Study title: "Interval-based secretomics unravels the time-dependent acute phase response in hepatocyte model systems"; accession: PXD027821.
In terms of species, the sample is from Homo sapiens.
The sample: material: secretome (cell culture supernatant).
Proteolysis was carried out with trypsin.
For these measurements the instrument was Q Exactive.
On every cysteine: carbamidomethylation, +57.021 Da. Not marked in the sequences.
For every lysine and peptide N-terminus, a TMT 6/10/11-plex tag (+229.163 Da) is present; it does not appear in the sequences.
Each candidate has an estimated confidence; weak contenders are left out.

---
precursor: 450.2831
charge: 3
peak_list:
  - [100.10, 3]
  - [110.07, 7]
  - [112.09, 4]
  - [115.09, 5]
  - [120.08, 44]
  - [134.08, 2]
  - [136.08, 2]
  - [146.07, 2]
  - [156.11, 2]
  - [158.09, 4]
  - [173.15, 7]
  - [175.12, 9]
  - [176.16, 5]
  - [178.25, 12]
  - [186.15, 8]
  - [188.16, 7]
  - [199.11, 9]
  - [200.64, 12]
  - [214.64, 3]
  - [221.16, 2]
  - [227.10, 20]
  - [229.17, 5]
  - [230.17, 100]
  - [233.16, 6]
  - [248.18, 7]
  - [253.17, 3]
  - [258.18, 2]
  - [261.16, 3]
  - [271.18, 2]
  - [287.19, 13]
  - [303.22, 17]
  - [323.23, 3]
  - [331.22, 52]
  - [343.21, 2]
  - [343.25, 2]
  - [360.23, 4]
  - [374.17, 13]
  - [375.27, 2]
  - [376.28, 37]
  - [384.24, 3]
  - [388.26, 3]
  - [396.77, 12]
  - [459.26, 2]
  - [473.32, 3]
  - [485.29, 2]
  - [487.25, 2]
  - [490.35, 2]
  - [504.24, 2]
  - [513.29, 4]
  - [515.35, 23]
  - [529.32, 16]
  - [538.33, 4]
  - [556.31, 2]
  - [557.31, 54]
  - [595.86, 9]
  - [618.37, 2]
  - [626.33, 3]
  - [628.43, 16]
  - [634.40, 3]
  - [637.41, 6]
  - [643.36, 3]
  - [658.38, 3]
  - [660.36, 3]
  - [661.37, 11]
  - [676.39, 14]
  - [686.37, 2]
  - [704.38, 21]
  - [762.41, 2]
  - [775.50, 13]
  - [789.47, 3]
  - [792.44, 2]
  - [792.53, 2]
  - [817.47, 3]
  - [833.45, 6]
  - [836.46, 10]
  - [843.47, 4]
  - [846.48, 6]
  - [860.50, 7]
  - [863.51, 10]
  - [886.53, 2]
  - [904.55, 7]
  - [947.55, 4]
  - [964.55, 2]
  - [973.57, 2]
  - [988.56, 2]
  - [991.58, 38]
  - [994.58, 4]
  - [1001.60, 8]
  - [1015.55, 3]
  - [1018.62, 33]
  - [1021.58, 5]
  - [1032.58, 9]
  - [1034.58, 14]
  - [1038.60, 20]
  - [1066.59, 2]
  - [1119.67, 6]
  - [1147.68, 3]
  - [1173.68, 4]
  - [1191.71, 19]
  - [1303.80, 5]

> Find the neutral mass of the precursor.
First m/z − 1.00728, then × 3: 1347.827 Da.

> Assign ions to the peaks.
mz,ion
376.28,y1
323.23,y3++
792.53,y4
396.77,y4++
1018.62,y6
331.22,b1
557.31,b3
704.38,b4
817.47,b5
973.57,b6
515.35,y2-NH3
258.18,y2-NH3++
628.43,y3-NH3
775.50,y4-NH3
388.26,y4-NH3++
904.55,y5-NH3
1001.60,y6-NH3
686.37,b4-H2O
303.22,a1
529.32,a3
676.39,a4
789.47,a5
374.17,int PEF
487.25,int PEFL
643.36,int PEFLR
112.09,immonium R-NH3
120.08,immonium F
230.17,cleaved tag

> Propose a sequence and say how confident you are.
TPEFLRK
Confidence: high
Not ruled out: n/a

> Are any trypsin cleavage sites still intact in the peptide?
1, namely after R6.

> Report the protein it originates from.
Elongation factor 1-gamma (EEF1G, P26641), residues 46 to 52.

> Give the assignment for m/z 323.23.
Ion y3++ is the peak at m/z 323.23: the last 3 residues (LRK), charge 2+.

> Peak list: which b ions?
b1, b3, b4, b5 and b6.